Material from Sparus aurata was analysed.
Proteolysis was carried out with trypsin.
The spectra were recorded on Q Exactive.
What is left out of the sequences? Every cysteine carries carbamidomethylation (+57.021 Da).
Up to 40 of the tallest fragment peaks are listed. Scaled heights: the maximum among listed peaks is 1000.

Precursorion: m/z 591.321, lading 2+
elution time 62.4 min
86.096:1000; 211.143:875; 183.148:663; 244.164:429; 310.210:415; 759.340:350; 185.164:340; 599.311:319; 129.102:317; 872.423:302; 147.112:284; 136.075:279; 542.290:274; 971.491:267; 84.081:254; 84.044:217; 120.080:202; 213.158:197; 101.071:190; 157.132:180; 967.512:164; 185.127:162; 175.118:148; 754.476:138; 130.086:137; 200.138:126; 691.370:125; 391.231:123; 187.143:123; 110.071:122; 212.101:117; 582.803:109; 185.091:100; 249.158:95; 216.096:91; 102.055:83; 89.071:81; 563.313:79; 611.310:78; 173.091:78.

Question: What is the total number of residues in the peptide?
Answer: 12 residues in total.

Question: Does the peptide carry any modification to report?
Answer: No, none to report.

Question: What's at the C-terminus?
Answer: K, lysine.

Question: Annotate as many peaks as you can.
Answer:
- 147.112: y1 +K
- 542.290: y6
- 599.311: y7 +G
- 759.340: y8 +C
- 872.423: y9 +L
- 971.491: y10 +V
- 211.143: b2 +PL
- 310.210: b3 +V
- 129.102: y1-18
- 130.086: y1-17
- 183.148: a2
- 582.803: precursor-17(2+)
- 185.164: LV-28 internal
- 213.158: LV internal
- 84.081: imm(K-17)
- 86.096: imm(L/I)

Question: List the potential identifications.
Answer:
* PLVLCGPPGSGK [near certain, 99%]

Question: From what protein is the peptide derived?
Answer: Cytoplasmic dynein 1 heavy chain 1 (DYNC1H1, A0A671V6I0), residues 2586 to 2597.

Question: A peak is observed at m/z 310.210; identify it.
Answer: mz=310.210; ion=b3; description=the first 3 residues (PLV), charge 1+

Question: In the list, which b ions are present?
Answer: b2 and b3.